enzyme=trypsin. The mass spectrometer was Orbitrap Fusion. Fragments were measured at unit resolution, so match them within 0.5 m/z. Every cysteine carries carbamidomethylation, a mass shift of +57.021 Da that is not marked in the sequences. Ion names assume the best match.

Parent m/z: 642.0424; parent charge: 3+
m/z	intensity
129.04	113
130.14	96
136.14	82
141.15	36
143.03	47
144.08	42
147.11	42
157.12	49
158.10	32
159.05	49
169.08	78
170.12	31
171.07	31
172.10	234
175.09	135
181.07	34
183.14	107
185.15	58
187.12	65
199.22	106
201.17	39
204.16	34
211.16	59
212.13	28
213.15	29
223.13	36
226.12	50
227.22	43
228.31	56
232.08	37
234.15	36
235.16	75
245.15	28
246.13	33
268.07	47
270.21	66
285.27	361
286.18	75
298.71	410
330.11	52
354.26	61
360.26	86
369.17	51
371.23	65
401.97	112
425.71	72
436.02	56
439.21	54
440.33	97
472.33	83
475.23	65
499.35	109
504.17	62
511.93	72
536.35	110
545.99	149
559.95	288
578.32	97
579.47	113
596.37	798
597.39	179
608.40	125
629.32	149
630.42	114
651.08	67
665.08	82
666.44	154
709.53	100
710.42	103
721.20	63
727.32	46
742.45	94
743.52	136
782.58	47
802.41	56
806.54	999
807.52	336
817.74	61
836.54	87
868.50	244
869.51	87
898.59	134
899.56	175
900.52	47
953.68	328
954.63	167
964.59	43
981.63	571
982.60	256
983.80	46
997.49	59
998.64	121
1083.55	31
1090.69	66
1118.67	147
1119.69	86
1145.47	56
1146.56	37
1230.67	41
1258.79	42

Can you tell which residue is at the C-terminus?
Residue: arginine (R).

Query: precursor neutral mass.
Applying (m/z − 1.00728) × 3 yields 1923.105 Da.

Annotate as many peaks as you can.
175.09 (y(1) +R), 232.08 (y(2) +G), 499.35 (y(5) +PGL), 596.37 (y(6) +P), 298.71 (y(6) 2+), 709.53 (y(7) +L), 806.54 (y(8) +P), 472.33 (y(9) 2+ +H), 371.23 (b(3) +TLR), 710.42 (b(6) +IPE), 868.50 (b(8) +TG), 981.63 (b(9) +L), 1118.67 (b(10) +H), 559.95 (b(10) 2+), 665.08 (b(12) 2+ +PL), 157.12 (y(1)-H2O), 578.32 (y(6)-H2O), 354.26 (b(3)-NH3), 964.59 (b(9)-NH3), 187.12 (a(2)), 597.39 (y(6) 13C), 807.52 (y(8) 13C), 869.51 (b(8) 13C), 982.60 (b(9) 13C), 1119.69 (b(10) 13C)

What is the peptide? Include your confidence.
TLRIPETGLHPLPPGLGR
Confidence: 99%
Not ruled out: none found

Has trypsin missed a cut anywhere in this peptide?
The missed-cleavage count is 1, with no cut after R3.